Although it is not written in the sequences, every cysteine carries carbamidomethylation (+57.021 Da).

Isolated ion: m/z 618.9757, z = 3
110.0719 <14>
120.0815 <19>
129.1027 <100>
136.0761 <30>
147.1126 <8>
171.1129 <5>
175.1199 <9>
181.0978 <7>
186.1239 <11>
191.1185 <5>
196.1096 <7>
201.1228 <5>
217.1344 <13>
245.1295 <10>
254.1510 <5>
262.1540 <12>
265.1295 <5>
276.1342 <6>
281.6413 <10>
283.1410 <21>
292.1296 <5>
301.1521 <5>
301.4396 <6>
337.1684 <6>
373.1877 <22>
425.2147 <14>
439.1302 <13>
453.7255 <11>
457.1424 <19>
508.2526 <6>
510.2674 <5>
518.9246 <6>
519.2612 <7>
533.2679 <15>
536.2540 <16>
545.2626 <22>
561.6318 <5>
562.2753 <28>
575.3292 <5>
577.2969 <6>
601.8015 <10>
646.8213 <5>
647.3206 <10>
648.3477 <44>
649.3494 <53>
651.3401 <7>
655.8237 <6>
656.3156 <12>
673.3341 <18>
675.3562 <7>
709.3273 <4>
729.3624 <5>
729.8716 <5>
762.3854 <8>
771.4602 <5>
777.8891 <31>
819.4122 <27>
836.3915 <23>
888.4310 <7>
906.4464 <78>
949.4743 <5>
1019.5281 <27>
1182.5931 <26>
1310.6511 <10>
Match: DGKPFQYISGSIHYSR
P(correct): 99%
Modifications: none
Elemental formula: C84H123N23O25
Mass error: -0.4 ppm
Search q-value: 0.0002
Protein match: Beta-galactosidase-1-like protein precursor (glb1l, F1QXE8)
Residues: 39-54
Observed mass: 1853.905 Da
Annotation: {"906.45": "y8", "777.89": "y13 2+", "136.08": "Imm-Y", "562.28": "y4", "1019.53": "y9", "819.41": "y7", "1182.59": "y10", "836.39": "b7", "545.26": "b5", "373.19": "y6-NH3 2+", "283.14": "b3-H2O", "120.08": "Imm-F", "673.33": "b6", "536.25": "PFQY internal", "425.21": "y3", "110.07": "Imm-H", "217.13": "PF-CO internal", "656.32": "b6-NH3", "262.15": "y2", "186.12": "GK internal", "453.73": "y8 2+", "1310.65": "y11", "245.13": "PF internal", "647.32": "b12 2+", "281.64": "y4 2+", "175.12": "y1", "762.39": "y6", "675.36": "y5", "519.26": "y13 3+ iso1", "888.43": "y8-H2O", "518.92": "y13 3+", "337.17": "b6 2+", "276.13": "FQ internal", "655.82": "y11 2+", "201.12": "IS internal", "949.47": "b8", "510.27": "y9 2+", "292.13": "QY internal", "301.15": "b3", "729.36": "y12 2+", "646.82": "y11-H2O 2+"}

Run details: Sample from Danio rerio. GI tract homogenized in 1% SDS with sonication; proteins run ~2 cm into 12% SDS-PAGE, in-gel reduction, alkylation and trypsin digestion; peptides extracted with formic acid/acetonitrile; label-free LC-MS/MS on Q Exactive HF. Experimental condition: material: gastrointestinal tract. The proteins were cleaved with trypsin. Setup: Q Exactive HF, HCD.